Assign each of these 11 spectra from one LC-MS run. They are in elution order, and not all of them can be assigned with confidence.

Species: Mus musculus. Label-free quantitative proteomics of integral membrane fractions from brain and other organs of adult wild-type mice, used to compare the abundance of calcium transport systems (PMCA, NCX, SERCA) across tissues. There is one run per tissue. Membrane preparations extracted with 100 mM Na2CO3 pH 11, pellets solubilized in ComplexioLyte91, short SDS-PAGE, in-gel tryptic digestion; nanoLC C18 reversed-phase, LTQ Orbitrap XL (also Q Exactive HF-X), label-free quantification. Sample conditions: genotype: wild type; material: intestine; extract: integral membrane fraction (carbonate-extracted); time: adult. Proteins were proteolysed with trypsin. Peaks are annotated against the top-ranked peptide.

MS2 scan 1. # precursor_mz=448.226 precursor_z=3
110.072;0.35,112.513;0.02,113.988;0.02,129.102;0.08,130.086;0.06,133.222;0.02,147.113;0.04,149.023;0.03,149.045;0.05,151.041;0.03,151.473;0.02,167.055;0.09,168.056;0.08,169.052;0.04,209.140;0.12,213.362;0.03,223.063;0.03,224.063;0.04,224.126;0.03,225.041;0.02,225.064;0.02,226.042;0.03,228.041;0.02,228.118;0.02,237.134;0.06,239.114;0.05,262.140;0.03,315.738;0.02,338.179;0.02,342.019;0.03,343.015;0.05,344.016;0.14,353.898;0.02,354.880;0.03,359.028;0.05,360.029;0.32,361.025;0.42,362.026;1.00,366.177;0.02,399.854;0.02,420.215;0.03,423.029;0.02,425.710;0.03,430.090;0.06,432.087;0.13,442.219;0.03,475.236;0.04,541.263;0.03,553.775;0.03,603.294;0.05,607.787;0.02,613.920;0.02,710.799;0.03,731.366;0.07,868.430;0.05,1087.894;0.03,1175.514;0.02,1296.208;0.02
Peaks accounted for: 147.113 y1 | 262.140 y2 | 731.366 y6 | 868.430 y7 | 553.775 y9(2+) | 603.294 y10(2+) | 237.134 b2 | 338.179 b3 | 475.236 b4 | 541.263 b9(2+) | 129.102 y1-H2O | 130.086 y1-NH3 | 425.710 y7-H2O(2+) | 209.140 a2 | 442.219 parent-H2O(3+) | 110.072 imm. H
Candidate: HVTHHSRPEDK, probable, 90%
Modified residues: none; Share of listed intensity explained: 26%; Observed mass: 1341.656 Da

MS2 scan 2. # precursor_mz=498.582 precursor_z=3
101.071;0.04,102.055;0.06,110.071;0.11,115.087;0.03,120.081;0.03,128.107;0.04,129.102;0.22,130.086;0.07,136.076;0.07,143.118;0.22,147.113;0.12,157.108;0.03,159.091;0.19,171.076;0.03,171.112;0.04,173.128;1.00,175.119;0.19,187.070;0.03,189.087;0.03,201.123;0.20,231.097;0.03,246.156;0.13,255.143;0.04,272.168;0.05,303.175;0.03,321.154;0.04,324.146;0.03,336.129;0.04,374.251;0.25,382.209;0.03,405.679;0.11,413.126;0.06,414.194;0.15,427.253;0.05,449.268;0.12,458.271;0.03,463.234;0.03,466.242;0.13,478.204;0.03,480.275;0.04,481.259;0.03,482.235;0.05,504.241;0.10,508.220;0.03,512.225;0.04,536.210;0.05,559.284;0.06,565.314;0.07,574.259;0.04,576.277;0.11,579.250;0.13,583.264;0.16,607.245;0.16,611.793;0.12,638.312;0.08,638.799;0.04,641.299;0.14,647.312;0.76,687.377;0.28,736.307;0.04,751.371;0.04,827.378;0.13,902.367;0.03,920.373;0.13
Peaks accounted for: 147.113 y1 | 374.251 y3 | 687.377 y6 | 576.277 y10(2+) | 611.793 y11(2+) | 647.312 y12(2+) | 201.123 b2 | 129.102 y1-H2O | 130.086 y1-NH3 | 638.312 y12-H2O(2+) | 638.799 y12-NH3(2+) | 173.128 a2 | 187.070 int DA | 336.129 int TD[Dehydrated]H | 102.055 imm. E | 110.071 imm. H
Candidate: SIAATD[Dehydrated]HEPTDARK, outside chance, 20% / SIAAT[Dehydrated]DHEPTDARK, outside chance, 10% / SIAATDHE[Dehydrated]PTDARK, outside chance, 5%
Too few site-determining ions to place the modification firmly.
Observed mass: 1492.724 Da

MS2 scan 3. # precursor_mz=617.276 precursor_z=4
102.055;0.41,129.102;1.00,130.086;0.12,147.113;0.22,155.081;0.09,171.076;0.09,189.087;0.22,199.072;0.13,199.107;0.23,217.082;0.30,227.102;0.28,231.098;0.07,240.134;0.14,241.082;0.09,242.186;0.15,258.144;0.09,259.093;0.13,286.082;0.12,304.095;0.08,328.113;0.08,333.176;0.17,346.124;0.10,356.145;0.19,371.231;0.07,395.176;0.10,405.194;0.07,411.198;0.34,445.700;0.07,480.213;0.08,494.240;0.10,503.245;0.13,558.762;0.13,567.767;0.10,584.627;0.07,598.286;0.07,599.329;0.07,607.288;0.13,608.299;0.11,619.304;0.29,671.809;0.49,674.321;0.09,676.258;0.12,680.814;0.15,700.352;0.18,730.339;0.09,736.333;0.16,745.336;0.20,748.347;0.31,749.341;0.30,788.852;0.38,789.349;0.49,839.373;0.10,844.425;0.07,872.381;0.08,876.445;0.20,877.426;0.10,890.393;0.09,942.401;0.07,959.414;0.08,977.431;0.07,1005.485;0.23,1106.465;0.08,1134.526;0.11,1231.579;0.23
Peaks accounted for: 147.113 y1 | 333.176 y3 | 619.304 y6 | 748.347 y7 | 876.445 y8 | 1005.485 y9 | 503.245 y9(2+) | 1134.526 y10 | 567.767 y10(2+) | 1231.579 y11 | 411.198 y11(3+) | 680.814 y12(2+) | 745.336 y13(2+) | 788.852 y14(2+) | 839.373 y15(2+) | 242.186 b2 | 371.231 b3 | 674.321 b5 | 789.349 b6 | 395.176 b6(2+) | 890.393 b7 | 445.700 b7(2+) | 977.431 b8 | 1106.465 b9 | 129.102 y1-H2O | 130.086 y1-NH3 | 258.144 y2-H2O | 730.339 y7-H2O | 494.240 y9-H2O(2+) | 558.762 y10-H2O(2+) | 607.288 y11-H2O(2+) | 671.809 y12-H2O(2+) | 736.333 y13-H2O(2+) | 872.381 b7-H2O | 959.414 b8-H2O | 480.213 b8-H2O(2+) | 171.076 int TS-H2O | 189.087 int TS | 199.072 int DT-H2O | 199.107 int EP-CO | 217.082 int DT | 227.102 int EP | 231.098 int EE-CO | 241.082 int EE-H2O | 259.093 int EE | 304.095 int EC[Propionamide] | 328.113 int EDT-H2O | 346.124 int EDT | 356.145 int EEP | 102.055 imm. E
Candidate: LKEC[Propionamide]EDTSEEPEEKEGTQGEK, favoured, 70%
Observed mass: 2465.075 Da

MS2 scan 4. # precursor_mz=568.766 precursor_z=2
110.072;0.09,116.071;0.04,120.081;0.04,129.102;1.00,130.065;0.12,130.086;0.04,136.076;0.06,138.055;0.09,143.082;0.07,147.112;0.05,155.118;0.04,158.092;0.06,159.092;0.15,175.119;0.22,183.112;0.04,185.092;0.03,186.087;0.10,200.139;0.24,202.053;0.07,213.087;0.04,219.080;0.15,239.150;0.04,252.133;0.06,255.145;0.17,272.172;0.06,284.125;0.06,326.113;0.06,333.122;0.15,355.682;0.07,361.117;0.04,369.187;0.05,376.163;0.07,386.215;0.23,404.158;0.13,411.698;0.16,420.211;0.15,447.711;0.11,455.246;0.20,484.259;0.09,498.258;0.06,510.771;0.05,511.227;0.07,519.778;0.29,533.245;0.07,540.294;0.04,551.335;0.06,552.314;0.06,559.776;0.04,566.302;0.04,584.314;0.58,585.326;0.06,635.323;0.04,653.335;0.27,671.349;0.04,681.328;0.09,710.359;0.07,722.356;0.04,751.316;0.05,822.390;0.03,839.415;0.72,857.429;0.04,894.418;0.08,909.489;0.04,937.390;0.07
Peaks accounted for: 175.119 y1 | 584.314 y5 | 937.390 y7 | 533.245 y8(2+) | 200.139 b2 | 386.215 b3 | 751.316 b6 | 376.163 b6(2+) | 158.092 y1-NH3 | 566.302 y5-H2O | 839.415 y7-H3PO4 | 420.211 y7-H3PO4(2+) | 484.259 y8-H3PO4(2+) | 183.112 b2-NH3 | 369.187 b3-NH3 | 455.246 b4-H3PO4 | 653.335 b6-H3PO4 | 519.778 parent-H3PO4(2+) | 159.092 imm. W
Candidate: AKWS[Phospho]PTPNR, probable, 95%
Modified residues: phosphorylation on S4; Share of listed intensity explained: 47%; Observed mass: 1135.517 Da

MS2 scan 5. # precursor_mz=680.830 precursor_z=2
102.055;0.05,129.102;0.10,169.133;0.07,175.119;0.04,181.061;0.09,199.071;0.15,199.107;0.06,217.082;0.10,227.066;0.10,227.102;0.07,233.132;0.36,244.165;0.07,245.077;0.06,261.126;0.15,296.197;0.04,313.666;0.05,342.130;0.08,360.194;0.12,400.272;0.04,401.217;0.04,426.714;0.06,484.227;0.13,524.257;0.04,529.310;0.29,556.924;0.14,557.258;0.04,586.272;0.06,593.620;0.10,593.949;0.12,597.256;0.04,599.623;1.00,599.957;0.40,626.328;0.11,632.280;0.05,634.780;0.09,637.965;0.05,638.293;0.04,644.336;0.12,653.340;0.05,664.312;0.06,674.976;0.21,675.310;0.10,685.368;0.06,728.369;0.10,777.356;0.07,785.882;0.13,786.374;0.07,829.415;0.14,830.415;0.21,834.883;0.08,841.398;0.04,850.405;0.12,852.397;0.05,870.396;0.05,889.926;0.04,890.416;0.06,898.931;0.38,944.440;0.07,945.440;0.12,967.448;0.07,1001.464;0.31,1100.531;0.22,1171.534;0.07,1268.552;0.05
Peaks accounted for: 685.368 y6 | 829.415 y8 | 944.440 y9 | 1001.464 y10 | 1100.531 y11 | 261.126 b2 | 360.194 b3 | 296.197 b3-CH4SO | 233.132 a2
Candidate: M[Oxidation]IVGN[Deamidated]GSPNLARD, favoured, 80%
Observed mass: 1359.645 Da

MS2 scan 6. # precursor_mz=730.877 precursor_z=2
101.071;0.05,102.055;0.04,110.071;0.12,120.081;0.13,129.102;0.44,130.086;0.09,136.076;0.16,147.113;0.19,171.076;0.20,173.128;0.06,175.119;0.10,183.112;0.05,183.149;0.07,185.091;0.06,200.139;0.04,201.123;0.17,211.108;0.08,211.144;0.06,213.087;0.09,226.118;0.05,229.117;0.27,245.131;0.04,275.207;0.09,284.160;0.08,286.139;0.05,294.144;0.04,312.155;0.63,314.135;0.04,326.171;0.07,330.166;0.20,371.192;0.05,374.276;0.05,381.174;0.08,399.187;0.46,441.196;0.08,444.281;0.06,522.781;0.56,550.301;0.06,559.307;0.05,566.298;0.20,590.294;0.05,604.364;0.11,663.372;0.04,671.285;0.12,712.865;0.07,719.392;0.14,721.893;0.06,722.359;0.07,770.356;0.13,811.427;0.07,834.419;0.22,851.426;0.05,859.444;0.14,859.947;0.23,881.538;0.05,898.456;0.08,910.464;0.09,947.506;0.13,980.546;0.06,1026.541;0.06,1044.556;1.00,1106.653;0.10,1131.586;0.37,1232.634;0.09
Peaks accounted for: 147.113 y1 | 275.207 y2 | 374.276 y3 | 604.364 y5 | 719.392 y6 | 834.419 y7 | 947.506 y8 | 1044.556 y9 | 522.781 y9(2+) | 1131.586 y10 | 566.298 y10(2+) | 1232.634 y11 | 229.117 b2 | 330.166 b3 | 129.102 y1-H2O | 130.086 y1-NH3 | 1026.541 y9-H2O | 211.108 b2-H2O | 312.155 b3-H2O | 399.187 b4-H2O | 201.123 a2 | 722.359 parent-NH3(2+) | 183.149 int PL-CO | 185.091 int SP | 211.144 int PL | 286.139 int TSP | 326.171 int PLD | 441.196 int PLDD | 671.285 int PLDDTE | 102.055 imm. E
Candidate: [Formyl]-SLTSPLDDTEVKK, probable, 85%
Modified residues: formylation on the N-terminus; Share of listed intensity explained: 69%; Observed mass: 1459.739 Da

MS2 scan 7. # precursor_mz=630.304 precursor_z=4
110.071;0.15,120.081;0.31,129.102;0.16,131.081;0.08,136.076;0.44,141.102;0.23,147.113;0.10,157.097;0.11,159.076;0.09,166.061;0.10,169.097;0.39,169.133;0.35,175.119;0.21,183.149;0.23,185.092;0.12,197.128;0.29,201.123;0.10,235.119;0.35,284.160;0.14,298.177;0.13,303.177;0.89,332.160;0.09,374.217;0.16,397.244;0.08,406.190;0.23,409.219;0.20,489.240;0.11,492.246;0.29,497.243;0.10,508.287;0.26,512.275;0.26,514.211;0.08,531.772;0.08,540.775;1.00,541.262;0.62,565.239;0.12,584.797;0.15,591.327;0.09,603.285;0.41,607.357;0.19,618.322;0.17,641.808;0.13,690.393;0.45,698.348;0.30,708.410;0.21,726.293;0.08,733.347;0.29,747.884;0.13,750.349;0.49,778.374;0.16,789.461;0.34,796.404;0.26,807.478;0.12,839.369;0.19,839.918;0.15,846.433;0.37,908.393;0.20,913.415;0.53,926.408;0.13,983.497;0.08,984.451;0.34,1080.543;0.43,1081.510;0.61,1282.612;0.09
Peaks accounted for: 175.119 y1 | 303.177 y2 | 618.322 y5 | 733.347 y6 | 846.433 y7 | 983.497 y8 | 492.246 y8(2+) | 1080.543 y9 | 540.775 y9(2+) | 1282.612 y11 | 641.808 y11(2+) | 698.348 y12(2+) | 747.884 y13(2+) | 796.404 y14(2+) | 839.918 y15(2+) | 159.076 b2 | 514.211 b5 | 726.293 b7 | 839.369 b8 | 926.408 b9 | 531.772 y9-H2O(2+) | 565.239 b6-CH4SO | 908.393 b9-H2O | 131.081 a2 | 284.160 int SPV | 298.177 int PIS | 397.244 int ISPV | 512.275 int PVLSD | 110.071 imm. H
Candidate: SAM[Oxidation]AHDPISPVLSDPHLDTVDQR via the M+1 peak, probable, 90%
Modified residues: oxidation on M3; Share of listed intensity explained: 42%; Observed mass: 2517.187 Da (M+1 peak)

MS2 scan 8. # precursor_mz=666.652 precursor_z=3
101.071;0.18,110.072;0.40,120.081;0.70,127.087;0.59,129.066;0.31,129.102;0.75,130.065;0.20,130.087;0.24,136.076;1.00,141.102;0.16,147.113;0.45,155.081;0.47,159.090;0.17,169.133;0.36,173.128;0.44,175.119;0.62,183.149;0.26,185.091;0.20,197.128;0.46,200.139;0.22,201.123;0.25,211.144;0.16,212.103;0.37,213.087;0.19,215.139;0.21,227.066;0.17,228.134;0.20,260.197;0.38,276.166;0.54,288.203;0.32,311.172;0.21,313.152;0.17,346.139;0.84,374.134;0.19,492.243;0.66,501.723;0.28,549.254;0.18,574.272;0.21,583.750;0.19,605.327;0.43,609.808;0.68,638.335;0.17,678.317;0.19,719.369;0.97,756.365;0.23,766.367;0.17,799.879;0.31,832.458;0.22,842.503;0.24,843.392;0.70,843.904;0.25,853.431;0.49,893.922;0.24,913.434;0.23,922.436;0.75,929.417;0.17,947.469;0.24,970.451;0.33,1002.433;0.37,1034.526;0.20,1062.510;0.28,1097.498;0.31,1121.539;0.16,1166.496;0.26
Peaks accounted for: 175.119 y1 | 276.166 y2 | 492.243 y4 | 605.327 y5 | 719.369 y6 | 832.458 y7 | 947.469 y8 | 756.365 y14(2+) | 799.879 y15(2+) | 843.392 y16(2+) | 893.922 y17(2+) | 922.436 y18(2+) | 155.081 b2 | 212.103 b3 | 313.152 b4 | 1166.496 b13 | 913.434 y18-H2O(2+) | 127.087 a2 | 228.134 int GGL
Candidate: GPGTSSGGLSIDDINLSETR plus a sodium ion in place of a proton (+21.982 Da), site not determined, probable, 90%
Observed mass: 1996.934 Da

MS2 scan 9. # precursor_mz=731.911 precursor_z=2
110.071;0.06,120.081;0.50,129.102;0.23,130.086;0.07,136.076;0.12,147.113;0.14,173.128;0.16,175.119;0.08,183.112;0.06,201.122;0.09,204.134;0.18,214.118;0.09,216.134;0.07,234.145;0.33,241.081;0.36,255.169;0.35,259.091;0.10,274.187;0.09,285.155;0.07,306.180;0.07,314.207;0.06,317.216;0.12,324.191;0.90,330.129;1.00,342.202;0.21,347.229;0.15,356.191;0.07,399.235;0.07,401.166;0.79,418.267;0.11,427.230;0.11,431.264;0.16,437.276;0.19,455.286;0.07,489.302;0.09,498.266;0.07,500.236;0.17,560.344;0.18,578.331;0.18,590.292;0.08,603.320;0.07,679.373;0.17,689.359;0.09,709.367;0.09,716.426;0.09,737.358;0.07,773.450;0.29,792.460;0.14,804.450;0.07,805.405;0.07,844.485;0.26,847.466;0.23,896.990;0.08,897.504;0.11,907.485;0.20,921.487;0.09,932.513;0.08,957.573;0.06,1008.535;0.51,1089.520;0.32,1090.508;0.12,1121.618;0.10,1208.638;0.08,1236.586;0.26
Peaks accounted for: 147.113 y1 | 204.134 y2 | 317.216 y3 | 431.264 y4 | 578.331 y5 | 679.373 y6 | 792.460 y7 | 907.485 y8 | 1008.535 y9 | 1121.618 y10 | 1208.638 y11 | 255.169 b2 | 342.202 b3 | 455.286 b4 | 129.102 y1-H2O | 130.086 y1-NH3 | 324.191 b3-H2O | 437.276 b4-H2O | 314.207 a3 | 285.155 int NLG | 120.081 imm. F
Candidate: [Formyl]-ILSITDLTFNLGK, probable, 90%
Modified residues: formylation on the N-terminus; Share of listed intensity explained: 40%; Observed mass: 1461.807 Da

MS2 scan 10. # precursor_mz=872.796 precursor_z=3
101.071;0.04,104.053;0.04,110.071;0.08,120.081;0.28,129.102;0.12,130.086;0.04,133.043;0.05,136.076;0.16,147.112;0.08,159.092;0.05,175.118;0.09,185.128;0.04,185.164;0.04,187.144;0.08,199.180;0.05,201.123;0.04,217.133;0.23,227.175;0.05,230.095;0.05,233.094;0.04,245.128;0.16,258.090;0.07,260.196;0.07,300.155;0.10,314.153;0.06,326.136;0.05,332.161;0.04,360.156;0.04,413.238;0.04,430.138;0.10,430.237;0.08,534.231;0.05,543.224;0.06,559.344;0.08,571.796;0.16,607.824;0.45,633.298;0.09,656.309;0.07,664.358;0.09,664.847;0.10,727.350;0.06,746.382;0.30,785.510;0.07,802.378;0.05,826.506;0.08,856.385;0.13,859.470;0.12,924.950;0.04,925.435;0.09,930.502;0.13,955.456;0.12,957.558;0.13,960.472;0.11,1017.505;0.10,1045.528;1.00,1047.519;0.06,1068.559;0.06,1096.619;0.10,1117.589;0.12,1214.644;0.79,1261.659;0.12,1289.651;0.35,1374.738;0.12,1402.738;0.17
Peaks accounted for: 147.112 y1 | 260.196 y2 | 559.344 y5 | 785.510 y7 | 957.558 y9 | 1117.589 y10 | 1214.644 y11 | 607.824 y11(2+) | 534.231 b4 | 633.298 b5 | 746.382 b6 | 859.470 b7 | 430.237 b7(2+) | 930.502 b8 | 1045.528 b9 | 571.796 b10(2+) | 1289.651 b11 | 1402.738 b12 | 129.102 y1-H2O | 130.086 y1-NH3 | 1261.659 a11 | 1374.738 a12 | 185.128 int LA | 199.180 int IL-CO | 217.133 int PF-CO | 227.175 int IL | 230.095 int PC[Carbamidomethyl]-CO | 245.128 int PF | 258.090 int PC[Carbamidomethyl] | 300.155 int LAD | 360.156 int DPF | 413.238 int ILAD | 430.138 int PC[Carbamidomethyl]GD | 543.224 int PC[Carbamidomethyl]GDL | 656.309 int PC[Carbamidomethyl]GDLL | 120.081 imm. F | 133.043 imm. C(cam)
Candidate: S[Formyl]RFDVILADPFIPC[Carbamidomethyl]GDLLAEVLK, favoured, 65% / [Formyl]-SRFDVILADPFIPC[Carbamidomethyl]GDLLAEVLK, outside chance, 15%
Too few site-determining ions to place the modification firmly.
Observed mass: 2615.366 Da

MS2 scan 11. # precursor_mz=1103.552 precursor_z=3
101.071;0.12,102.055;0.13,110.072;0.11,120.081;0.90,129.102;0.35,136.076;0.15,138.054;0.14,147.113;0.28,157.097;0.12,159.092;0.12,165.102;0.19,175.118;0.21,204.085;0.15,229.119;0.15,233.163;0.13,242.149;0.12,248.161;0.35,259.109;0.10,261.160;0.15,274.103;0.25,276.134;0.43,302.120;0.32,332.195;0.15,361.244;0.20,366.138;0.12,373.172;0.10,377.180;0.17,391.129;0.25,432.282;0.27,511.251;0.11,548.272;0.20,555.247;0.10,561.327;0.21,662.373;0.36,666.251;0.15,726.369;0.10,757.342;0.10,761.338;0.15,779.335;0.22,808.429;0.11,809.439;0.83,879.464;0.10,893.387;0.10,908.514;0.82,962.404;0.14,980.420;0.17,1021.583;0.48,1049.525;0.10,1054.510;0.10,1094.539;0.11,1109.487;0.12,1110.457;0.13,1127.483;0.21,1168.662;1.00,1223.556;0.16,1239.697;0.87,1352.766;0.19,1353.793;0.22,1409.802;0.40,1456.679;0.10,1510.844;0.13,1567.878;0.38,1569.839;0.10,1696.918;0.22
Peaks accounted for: no ion series assigned
Candidate: no reliable match
Observed mass: 3307.634 Da